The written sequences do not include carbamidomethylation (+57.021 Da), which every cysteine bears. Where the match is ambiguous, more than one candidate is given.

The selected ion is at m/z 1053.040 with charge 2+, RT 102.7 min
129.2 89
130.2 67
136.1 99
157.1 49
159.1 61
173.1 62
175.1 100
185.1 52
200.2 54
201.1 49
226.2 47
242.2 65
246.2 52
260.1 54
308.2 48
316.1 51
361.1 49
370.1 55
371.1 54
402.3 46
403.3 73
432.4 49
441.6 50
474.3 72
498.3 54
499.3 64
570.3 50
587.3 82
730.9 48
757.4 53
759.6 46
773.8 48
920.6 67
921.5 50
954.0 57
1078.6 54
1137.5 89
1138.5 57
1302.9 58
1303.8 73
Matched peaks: 260.1 y2 +LK | 587.3 y5 +AQQ | 757.4 y7 +GL | 920.6 y8 +Y | 1078.6 y10 +SA | 129.2 y1-H2O | 242.2 y2-H2O | 498.3 y4-H2O | 185.1 b2-H2O | 175.1 a2 | 136.1 Y immonium | 921.5 y8+i
Suggested sequence: AMSYGLAYGLSAYGLAQQLK (90%)
Molecular formula: C96H149N23O28S
Calculated mass: 2104.0663 Da
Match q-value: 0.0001
From protein: DNA polymerase I (polA, I7G3P9)
Organism: Mycolicibacterium smegmatis
Neutral mass: 2104.065 Da
Residues whose order the peaks leave open: A1-L10, S11-A12, G14-L15, A16-Q18, L19-K20

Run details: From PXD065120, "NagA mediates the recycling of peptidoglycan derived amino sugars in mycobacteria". Source organism: Mycolicibacterium smegmatis. Digested with trypsin. Mass spectrometer: Orbitrap Fusion. Fragment masses are of low resolution, good to about 0.5 m/z.